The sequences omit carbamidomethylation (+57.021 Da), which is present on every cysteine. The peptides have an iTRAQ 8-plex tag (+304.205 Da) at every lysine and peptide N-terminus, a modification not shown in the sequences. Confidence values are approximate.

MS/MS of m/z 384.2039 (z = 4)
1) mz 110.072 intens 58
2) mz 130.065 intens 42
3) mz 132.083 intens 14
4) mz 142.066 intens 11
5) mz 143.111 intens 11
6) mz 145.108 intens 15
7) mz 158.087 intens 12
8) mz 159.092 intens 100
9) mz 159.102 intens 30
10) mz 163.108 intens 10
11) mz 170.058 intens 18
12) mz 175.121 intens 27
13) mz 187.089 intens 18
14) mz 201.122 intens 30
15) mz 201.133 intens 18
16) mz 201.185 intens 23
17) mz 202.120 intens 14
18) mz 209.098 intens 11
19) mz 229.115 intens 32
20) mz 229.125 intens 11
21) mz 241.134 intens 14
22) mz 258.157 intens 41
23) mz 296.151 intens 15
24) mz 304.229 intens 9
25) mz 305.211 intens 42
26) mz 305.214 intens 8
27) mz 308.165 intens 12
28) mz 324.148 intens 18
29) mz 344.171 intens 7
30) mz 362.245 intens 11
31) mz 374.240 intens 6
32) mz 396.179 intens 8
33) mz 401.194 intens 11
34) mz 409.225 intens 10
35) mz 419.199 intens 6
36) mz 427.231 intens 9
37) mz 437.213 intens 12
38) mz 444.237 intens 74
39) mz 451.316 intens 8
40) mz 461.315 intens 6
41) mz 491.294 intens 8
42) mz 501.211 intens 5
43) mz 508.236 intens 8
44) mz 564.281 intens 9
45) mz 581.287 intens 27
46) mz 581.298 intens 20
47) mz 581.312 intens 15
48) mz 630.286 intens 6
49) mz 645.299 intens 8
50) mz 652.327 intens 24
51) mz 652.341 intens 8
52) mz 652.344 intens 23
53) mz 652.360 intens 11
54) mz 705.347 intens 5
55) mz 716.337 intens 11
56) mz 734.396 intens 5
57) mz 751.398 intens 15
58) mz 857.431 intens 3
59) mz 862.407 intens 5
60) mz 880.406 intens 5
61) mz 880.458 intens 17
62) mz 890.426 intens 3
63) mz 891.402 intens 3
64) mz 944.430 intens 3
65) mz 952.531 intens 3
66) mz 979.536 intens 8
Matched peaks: y1 +R (175.121); y3 +WM(ox) (508.236); y4 +H (645.299); y5 +A (716.337); b1 +W (491.294); y2-CH4SO (258.157); y3-CH4SO (444.237); y4-CH4SO (581.298); Imm-H (110.072); Imm-W (159.092); intact tag (305.214)
Call: WVEVAHWM(ox)R
Assignment confidence: firm, 98%
Runners-up: none
Modifications: oxidation on M8
Calculated monoisotopic mass: 1532.7865 Da
Share of listed intensity explained: 33%
Bond coverage: 5 of 8
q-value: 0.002
Protein match: Anion exchange protein (SLC4A1, A0ABI7ZBZ1)
Position in protein: 111-119
Species: Felis catus
Order not fixed by the main ion series: V2-V4, W7-M8

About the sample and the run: Source organism: Felis catus. Experimental condition: time: 7 days post-infection. The proteins had been digested by trypsin. Measurements were performed with TripleTOF 5600 as the instrument.